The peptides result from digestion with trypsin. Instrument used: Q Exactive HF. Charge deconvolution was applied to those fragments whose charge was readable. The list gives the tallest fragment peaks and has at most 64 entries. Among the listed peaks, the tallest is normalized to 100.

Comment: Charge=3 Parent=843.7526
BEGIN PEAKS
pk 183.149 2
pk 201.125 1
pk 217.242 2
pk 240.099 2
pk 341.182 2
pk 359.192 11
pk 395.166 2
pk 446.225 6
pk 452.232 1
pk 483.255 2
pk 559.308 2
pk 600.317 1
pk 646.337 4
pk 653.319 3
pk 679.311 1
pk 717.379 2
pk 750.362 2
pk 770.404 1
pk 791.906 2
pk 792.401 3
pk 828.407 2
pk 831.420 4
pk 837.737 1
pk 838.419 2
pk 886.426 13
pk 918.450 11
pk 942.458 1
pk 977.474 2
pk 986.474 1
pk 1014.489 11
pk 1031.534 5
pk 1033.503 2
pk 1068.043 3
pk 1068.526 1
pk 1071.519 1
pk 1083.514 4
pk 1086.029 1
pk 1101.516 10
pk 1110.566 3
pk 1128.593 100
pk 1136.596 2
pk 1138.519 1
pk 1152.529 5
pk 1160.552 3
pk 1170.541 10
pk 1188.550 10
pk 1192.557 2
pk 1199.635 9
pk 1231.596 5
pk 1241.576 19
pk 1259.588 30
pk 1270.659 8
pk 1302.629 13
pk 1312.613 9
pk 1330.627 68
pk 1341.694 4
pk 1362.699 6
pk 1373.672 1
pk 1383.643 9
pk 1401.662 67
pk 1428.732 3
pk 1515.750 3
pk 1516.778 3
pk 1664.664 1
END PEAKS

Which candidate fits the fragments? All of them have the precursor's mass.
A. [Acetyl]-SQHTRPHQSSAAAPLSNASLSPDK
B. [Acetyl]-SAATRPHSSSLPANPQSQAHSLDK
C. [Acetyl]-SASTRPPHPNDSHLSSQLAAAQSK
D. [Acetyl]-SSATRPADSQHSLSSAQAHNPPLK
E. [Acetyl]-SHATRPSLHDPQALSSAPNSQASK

The answer is A. The b and y ions that match come to 26 for A, 3 for B, 0 for C, 0 for D and 0 for E.

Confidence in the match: 99%
Peaks accounted for:
201.125 → internal LS
240.099 → b2-H2O+
341.182 → y3-H2O+
359.192 → y3+
395.166 → b3+
446.225 → y4+
483.255 → internal PLSNA
559.308 → y5+
600.317 → y12++
646.337 → y6+
717.379 → y7+
831.420 → y8+
837.737 → precursor-H2O+++
886.426 → b7+
918.450 → y9+
942.458 → b18++
977.474 → b19-NH3++
1014.489 → b8+
1031.534 → y10+
1033.503 → b20-H2O++
1068.043 → y21++
1083.514 → b9-H2O+
1086.029 → b21++
1101.516 → b9+
1110.566 → y11-H2O+
1128.593 → y11+
1160.552 → a10+
1170.541 → b10-H2O+
1188.550 → b10+
1199.635 → y12+
1231.596 → a11+
1241.576 → b11-H2O+
1259.588 → b11+
1270.659 → y13+
1302.629 → a12+
1312.613 → b12-H2O+
1330.627 → b12+
1341.694 → y14+
1373.672 → a13+
1383.643 → b13-H2O+
1401.662 → b13+
1428.732 → y15+
1515.750 → y16+